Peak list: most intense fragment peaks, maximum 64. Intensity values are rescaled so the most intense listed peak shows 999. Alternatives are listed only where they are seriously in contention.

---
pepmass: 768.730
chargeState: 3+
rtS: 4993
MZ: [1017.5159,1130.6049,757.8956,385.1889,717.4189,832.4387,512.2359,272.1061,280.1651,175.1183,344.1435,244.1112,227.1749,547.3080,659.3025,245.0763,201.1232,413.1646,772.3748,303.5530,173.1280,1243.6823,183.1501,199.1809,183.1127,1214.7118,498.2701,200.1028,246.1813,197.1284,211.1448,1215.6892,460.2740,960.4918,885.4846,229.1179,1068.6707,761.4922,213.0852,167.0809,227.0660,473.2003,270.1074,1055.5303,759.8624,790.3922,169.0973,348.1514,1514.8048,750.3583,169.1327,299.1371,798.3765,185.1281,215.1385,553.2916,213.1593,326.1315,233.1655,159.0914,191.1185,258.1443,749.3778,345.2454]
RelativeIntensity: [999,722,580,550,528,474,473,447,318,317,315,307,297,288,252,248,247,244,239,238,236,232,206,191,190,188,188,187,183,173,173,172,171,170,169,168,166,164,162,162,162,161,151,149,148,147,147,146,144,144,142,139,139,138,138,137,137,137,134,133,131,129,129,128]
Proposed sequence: EDVFLSVPC(pam)ILGQN(deam)GISDVVK (confidence 0.99)
Modifications: propionamide on C9 and deamidation on N14 | Chemical formula: C102H166N24O34S | Theoretical neutral mass: 2303.1719 Da | Explained intensity: 61% | Backbone bonds with an ion: 13 of 20 | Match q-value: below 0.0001 | Precursor neutral mass: 2303.168 Da
Matched peaks:
| m/z | ion |
|---|---|
| 169.1327 | internal VP-CO |
| 173.1280 | y3++ |
| 183.1127 | internal LS-H2O |
| 197.1284 | internal VP |
| 199.1809 | internal IL-CO |
| 201.1232 | internal LS |
| 227.0660 | b2-H2O |
| 227.1749 | internal IL |
| 244.1112 | internal PC(pam)-CO |
| 245.0763 | b2 |
| 246.1813 | y2 |
| 258.1443 | internal GIS |
| 272.1061 | internal PC(pam) |
| 326.1315 | b3-H2O |
| 344.1435 | b3 |
| 345.2454 | y3 |
| 385.1889 | internal PC(pam)I |
| 460.2740 | y4 |
| 473.2003 | b4-H2O |
| 498.2701 | internal PC(pam)IL |
| 547.3080 | y5 |
| 717.4189 | y7 |
| 749.3778 | y14-NH3++ |
| 757.8956 | y14++ |
| 772.3748 | b7-H2O |
| 790.3922 | b7 |
| 832.4387 | y8 |
| 960.4918 | y9 |
| 1017.5159 | y10 |
| 1130.6049 | y11 |
| 1243.6823 | y12 |
| 1514.8048 | y14 |

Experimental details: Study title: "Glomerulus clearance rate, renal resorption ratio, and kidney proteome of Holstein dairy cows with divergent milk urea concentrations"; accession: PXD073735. Biological source: Bos taurus. Conditions of this sample: strain: German Holstein; material: kidney cortex and medulla; medium: total mixed ration, 15% crude protein. The peptides come from proteins digested with trypsin. Instrument: Q Exactive HF.